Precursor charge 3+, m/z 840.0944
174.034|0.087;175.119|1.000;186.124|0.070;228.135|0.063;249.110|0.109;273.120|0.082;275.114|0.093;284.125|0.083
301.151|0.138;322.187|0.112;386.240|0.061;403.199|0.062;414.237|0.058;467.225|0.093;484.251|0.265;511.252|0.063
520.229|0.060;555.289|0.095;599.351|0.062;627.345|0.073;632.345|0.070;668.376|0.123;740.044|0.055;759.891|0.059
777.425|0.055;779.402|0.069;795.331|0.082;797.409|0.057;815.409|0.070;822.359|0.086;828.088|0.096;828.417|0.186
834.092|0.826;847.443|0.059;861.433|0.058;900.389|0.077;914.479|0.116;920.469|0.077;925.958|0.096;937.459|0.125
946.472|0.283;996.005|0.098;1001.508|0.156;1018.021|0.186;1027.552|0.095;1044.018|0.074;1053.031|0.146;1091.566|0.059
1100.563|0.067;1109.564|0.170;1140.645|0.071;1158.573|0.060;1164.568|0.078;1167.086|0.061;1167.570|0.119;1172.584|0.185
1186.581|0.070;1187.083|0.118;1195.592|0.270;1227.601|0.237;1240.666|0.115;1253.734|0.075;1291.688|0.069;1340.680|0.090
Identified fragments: 175.119 y1 +R, 484.251 y4 +PPD, 555.289 y5 +A, 668.376 y6 +L, 797.409 y7 +E, 1001.508 y9 +GF, 946.472 y17 2+, 996.005 y18 2+ +V, 1053.031 y19 2+ +N, 1109.564 y20 2+ +L, 740.044 y20 3+, 1167.086 y21 2+ +D, 1195.592 y22 2+ +G, 186.124 b2 +KG, 301.151 b3 +D, 414.237 b4 +L, 627.345 b6 +NV, 815.409 b8 +GM, 914.479 b9 +V, 1027.552 b10 +L, 1140.645 b11 +I, 1253.734 b12 +L, 861.433 b16 2+, 925.958 b17 2+ +E, 1018.021 b19 2+ +LA, 1172.584 b22 2+ +PPD, 273.120 y2-NH3, 467.225 y4-NH3, 779.402 y7-H2O, 937.459 y17-H2O 2+, 1044.018 y19-H2O 2+, 1100.563 y20-H2O 2+, 1158.573 y21-NH3 2+, 1186.581 y22-H2O 2+, 1187.083 y22-NH3 2+, 284.125 b3-NH3, 511.252 b5-NH3, 386.240 a4, 599.351 a6, 834.092 precursor-H2O 3+, 228.135 int. LN
Putative peptide: KGDLNVGMVLILPEGFELAPPDR and a calcium ion in place of two protons (+37.947 Da), position not fixed by the fragments
Confidence: 0.90
Species: Chlamydomonas reinhardtii

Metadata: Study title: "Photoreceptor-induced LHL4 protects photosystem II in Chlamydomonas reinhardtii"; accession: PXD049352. The biological material was derived from Chlamydomonas reinhardtii. The study examines how the LHC-like protein LHL4, induced by UV-B and blue light photoreceptor signalling in Chlamydomonas reinhardtii, protects photosystem II under light stress. Crosslinking mass spectrometry was applied to LHL4-containing blue native gel bands from thylakoids to map its interaction with monomeric photosystem II core complexes. Proteins were subjected to digestion with trypsin. For these measurements the instrument was Orbitrap Exploris 480.